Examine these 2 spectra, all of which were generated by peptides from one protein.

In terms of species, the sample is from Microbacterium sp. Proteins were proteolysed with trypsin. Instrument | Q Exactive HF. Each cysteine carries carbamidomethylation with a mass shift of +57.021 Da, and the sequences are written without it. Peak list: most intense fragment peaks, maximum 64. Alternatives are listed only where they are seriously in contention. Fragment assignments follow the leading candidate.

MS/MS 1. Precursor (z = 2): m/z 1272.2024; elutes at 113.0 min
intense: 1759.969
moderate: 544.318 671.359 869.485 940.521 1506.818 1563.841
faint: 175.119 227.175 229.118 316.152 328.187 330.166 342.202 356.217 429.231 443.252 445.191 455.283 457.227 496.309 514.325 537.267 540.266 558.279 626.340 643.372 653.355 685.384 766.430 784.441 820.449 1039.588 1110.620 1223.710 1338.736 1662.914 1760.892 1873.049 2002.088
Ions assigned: 175.119 = y1, 227.175 = b2, 229.118 = VE internal, 316.152 = TDV internal, 330.166 = LTD internal, 342.202 = VEL internal, 429.231 = LTDV internal, 443.252 = b4, 445.191 = TDVE internal, 457.227 = DVEL internal, 537.267 = PVGPAD internal, 544.318 = y5, 653.355 = b6-H2O, 671.359 = b6, 766.430 = b7-H2O, 784.441 = b7, 869.485 = y8, 940.521 = y9, 1039.588 = y10, 1110.620 = y11, 1223.710 = y12, 1338.736 = y13, 1506.818 = y15, 1563.841 = y16, 1662.914 = y17, 1759.969 = y18, 1873.049 = y19, 2002.088 = y20
Ranking:
1. LLTDVELPVGPADLAVAPIDAQAVR (99%)

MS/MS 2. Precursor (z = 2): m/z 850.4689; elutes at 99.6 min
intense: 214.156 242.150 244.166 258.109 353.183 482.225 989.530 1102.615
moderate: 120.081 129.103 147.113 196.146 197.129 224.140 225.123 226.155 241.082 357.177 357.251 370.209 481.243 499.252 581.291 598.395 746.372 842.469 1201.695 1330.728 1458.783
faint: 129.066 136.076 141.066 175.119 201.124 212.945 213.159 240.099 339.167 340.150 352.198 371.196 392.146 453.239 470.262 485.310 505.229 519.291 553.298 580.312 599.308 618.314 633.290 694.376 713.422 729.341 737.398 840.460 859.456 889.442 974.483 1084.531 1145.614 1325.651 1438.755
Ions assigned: 120.081 = F immonium, 129.103 = y1-H2O, 147.113 = y1, 213.159 = VL internal, 214.156 = a2, 224.140 = b2-H2O, 225.123 = b2-NH3, 226.155 = y2-H2O, 240.099 = QE-H2O internal, 242.150 = b2, 244.166 = y2, 258.109 = QE internal, 339.167 = QEV-H2O internal, 352.198 = b3-H2O, 353.183 = b3-NH3, 357.177 = QEV internal, 357.251 = y3, 370.209 = b3, 371.196 = LQE internal, 392.146 = FED internal, 470.262 = LQEV internal, 481.243 = b4-H2O, 482.225 = b4-NH3, 485.310 = y4, 499.252 = b4, 505.229 = LFED internal, 580.312 = b5-H2O, 581.291 = b5-NH3, 598.395 = y5, 694.376 = b6-NH3, 713.422 = y6, 840.460 = b7-H2O, 842.469 = y7, 989.530 = y8, 1084.531 = b9-H2O, 1102.615 = y9, 1201.695 = y10, 1330.728 = y11, 1438.755 = b12-H2O, 1458.783 = y12
Ranking:
1. QLQEVLFEDLQLPK (98%)

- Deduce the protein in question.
  DNA polymerase I (polA, A0A4Y4B5C0, Microbacterium maritypicum).

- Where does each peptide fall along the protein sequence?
  LLTDVELPVGPADLAVAPIDAQAVR (252-276), QLQEVLFEDLQLPK (533-546).

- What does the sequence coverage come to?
  Out of 877 residues, 39; that is 4%.